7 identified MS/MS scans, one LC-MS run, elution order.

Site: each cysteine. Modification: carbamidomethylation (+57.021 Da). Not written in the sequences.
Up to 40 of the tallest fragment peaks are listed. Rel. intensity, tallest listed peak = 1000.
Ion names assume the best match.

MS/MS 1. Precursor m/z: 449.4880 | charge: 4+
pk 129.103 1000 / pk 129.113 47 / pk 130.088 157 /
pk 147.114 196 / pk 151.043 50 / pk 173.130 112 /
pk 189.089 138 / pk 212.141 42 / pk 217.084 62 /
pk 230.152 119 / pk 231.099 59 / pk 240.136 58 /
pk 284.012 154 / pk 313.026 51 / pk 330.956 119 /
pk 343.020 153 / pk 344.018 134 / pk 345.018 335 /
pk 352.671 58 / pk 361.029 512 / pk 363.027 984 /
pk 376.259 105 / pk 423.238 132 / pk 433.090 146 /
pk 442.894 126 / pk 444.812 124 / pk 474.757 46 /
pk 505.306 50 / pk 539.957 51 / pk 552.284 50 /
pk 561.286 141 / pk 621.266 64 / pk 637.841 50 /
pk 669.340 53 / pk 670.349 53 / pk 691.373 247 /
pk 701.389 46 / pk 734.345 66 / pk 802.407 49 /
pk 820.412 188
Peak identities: y1 147.11 | y3 376.26 | y4 505.31 | y6 691.37 | y7 820.41 | y8^2+ 474.76 | y11^2+ 669.34 | y14^3+ 561.29 | b6 734.35 | y1-18 129.10 | y1-17 130.09 | y7-18 802.41 | b6-64 670.35 | a2 173.13
ID: ISEKM[Oxidation]EIKEGEETKK
P(correct): 99%
Taxon: Homo sapiens
Order not shown by the fragments: S2-K4, M5-E6, G10-E11, T13-K14

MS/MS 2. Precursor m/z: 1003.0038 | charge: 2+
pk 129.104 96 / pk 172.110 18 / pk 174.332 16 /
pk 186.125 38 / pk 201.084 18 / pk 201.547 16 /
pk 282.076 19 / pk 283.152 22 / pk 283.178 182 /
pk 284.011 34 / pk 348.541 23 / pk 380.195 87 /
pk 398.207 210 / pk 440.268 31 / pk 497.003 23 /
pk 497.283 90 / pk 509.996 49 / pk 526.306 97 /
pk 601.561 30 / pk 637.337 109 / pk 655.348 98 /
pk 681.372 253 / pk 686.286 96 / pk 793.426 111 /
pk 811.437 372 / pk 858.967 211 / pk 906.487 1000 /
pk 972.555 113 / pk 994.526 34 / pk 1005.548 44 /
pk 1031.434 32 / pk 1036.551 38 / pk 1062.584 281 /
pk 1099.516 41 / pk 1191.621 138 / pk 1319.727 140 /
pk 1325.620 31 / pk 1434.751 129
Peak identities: y4 440.27 | y5 497.28 | y7 681.37 | y9 906.49 | y10 1005.55 | y11 1062.58 | y12 1191.62 | y13 1319.73 | y14 1434.75 | y17^2+ 858.97 | b6 686.29 | b10 1099.52 | internal GK 186.13 | internal PGK 283.18 | internal DPGK 398.21 | internal PGKDK 526.31 | internal PGKDKE 655.35
ID: [Acetyl]-MDPGKDKEGVPQPSGPPAR
P(correct): 99%
Taxon: Homo sapiens
Order not shown by the fragments: M1-D2, P3-K5, P11-Q12, P13-S14, P16-R19

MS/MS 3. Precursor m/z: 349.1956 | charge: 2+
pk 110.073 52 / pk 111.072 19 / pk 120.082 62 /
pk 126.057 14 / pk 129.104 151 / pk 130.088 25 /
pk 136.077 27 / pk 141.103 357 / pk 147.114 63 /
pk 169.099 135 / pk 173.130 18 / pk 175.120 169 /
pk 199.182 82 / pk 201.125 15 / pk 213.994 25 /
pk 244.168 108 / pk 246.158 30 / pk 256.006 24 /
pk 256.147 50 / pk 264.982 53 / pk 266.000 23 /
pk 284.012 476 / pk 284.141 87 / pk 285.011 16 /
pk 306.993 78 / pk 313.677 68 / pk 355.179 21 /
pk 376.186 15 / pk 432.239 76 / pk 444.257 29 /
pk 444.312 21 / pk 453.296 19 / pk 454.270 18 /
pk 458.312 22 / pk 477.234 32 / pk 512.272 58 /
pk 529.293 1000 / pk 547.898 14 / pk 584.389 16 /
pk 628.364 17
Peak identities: y1 175.12 | y2 246.16 | y3 432.24 | y4 529.29 | y5^2+ 313.68 | b2 169.10 | y4-17 512.27 | a2 141.10 | internal PW-28 256.15 | internal PW 284.14 | internal PWA 355.18
ID: APPWAR
P(correct): 98%
Taxon: Homo sapiens
Order not shown by the fragments: none

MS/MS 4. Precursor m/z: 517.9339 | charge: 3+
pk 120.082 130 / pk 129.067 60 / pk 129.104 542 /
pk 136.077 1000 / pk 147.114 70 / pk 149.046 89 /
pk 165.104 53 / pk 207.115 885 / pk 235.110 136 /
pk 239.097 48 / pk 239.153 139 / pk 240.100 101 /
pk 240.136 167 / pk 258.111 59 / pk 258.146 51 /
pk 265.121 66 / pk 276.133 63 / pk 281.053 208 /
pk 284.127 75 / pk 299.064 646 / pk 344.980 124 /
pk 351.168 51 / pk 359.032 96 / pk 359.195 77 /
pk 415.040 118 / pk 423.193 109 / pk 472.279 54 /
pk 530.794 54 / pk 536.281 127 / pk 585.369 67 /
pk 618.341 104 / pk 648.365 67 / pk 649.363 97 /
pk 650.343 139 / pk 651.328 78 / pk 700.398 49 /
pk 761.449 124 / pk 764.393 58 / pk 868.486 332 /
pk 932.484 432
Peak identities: y1 147.11 | y3 423.19 | y4 536.28 | y5 649.36 | y6 764.39 | y8 932.48 | y9^2+ 530.79 | b2 235.11 | y1-18 129.10 | y2-18 258.15 | y3-64 359.20 | y4-64 472.28 | y5-64 585.37 | y6-64 700.40 | y8-64 868.49 | y11-18^2+ 650.34 | a2 207.12 | internal EQ-18 240.10 | internal EQ 258.11 | internal PAD 284.13 | immonium Y 136.08
ID: AYEQKPADLLM[Oxidation]EK
P(correct): 99%
Taxon: Homo sapiens
Order not shown by the fragments: A1-Y2, E3-Q4, P6-A7, M11-E12

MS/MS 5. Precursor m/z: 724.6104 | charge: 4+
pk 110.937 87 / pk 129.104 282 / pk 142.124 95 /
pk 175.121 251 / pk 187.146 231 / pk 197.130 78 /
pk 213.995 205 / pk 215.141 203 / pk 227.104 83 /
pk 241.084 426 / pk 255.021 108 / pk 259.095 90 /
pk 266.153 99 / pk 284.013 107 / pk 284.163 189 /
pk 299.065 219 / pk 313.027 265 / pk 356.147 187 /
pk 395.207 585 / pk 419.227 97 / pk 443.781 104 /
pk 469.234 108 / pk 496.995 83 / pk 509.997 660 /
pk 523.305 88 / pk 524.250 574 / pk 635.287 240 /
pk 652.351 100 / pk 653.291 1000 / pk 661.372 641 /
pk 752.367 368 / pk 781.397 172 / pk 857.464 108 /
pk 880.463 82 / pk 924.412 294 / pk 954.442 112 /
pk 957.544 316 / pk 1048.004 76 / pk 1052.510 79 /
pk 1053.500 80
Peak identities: y1 175.12 | y3 395.21 | y4 524.25 | y5 653.29 | y6 752.37 | y8 924.41 | y16^2+ 954.44 | b15^2+ 857.46 | y5-18 635.29 | internal PEE 356.15 | internal PEEL 469.23
ID: KLTLTQM[Oxidation]VGKPEELEEEGDVEEGYR
P(correct): 90%
Taxon: Homo sapiens
Order not shown by the fragments: K1-G9, K10-E15, G18-D19, G23-Y24

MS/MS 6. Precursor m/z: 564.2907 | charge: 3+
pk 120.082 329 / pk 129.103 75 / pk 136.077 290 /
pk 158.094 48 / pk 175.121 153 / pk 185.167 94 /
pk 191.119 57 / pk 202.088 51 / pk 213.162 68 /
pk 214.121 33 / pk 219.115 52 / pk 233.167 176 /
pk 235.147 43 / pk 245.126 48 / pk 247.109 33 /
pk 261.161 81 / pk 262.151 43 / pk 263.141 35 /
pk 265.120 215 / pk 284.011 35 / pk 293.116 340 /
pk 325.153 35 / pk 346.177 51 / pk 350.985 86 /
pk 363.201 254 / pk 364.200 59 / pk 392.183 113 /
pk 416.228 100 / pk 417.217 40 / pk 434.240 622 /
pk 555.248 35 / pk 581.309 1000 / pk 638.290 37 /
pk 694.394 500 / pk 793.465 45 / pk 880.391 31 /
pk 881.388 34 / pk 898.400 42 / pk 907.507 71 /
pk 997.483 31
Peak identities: y1 175.12 | y2 262.15 | y3 363.20 | y4 434.24 | y5 581.31 | y6 694.39 | y7 793.47 | y9 907.51 | b2 293.12 | b3 392.18 | b4 555.25 | b8 898.40 | y1-17 158.09 | y2-17 245.13 | y3-17 346.18 | y4-18 416.23 | y4-17 417.22 | b5-18 638.29 | b8-18 880.39 | a2 265.12 | internal VI-28 185.17 | internal FA-28 191.12 | internal VI 213.16 | internal GGV 214.12 | internal FA 219.12 | internal IF-28 233.17 | internal VY-28 235.15 | internal IF 261.16 | internal VY 263.14 | immonium F 120.08 | immonium Y 136.08 | b8-18 isotope 881.39
ID: YEVYTQGGVIFATSR
P(correct): 99%
Taxon: Homo sapiens
Order not shown by the fragments: Y1-E2, T5-Q6

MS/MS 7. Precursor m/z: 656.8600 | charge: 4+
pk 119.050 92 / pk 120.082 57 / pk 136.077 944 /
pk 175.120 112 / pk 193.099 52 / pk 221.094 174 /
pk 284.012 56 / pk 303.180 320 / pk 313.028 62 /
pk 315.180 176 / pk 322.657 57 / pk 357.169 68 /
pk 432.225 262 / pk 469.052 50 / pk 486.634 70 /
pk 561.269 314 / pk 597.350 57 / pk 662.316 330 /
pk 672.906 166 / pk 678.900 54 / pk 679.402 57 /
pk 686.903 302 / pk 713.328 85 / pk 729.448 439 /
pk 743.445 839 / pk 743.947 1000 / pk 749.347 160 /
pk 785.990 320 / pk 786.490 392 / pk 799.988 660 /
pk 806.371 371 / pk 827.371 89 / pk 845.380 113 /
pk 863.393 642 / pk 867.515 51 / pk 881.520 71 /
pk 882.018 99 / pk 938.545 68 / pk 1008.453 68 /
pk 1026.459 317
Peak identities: y1 175.12 | y2 303.18 | y3 432.23 | y4 561.27 | y5 662.32 | y6 749.35 | y7 806.37 | y8 863.39 | y9 1026.46 | b3 315.18 | b6 597.35 | b12^2+ 686.90 | b13^2+ 743.45 | b14^2+ 799.99 | b15^2+ 881.52 | b17^2+ 938.55 | y5-18^2+ 322.66 | y8-18 845.38 | y9-18 1008.45 | internal YG-28 193.10 | internal YG 221.09 | immonium F 120.08 | immonium Y 136.08 | b13^2+ isotope 743.95 | b15^2+ isotope 882.02
ID: ASRPGKPLRVYFLIYGGSTEEQR
P(correct): 99%
Taxon: Homo sapiens
Order not shown by the fragments: A1-R3, P4-K6, P7-F12

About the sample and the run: Origin (species): Homo sapiens. Proteins were cut into peptides with trypsin. Which fragmentation method? HCD.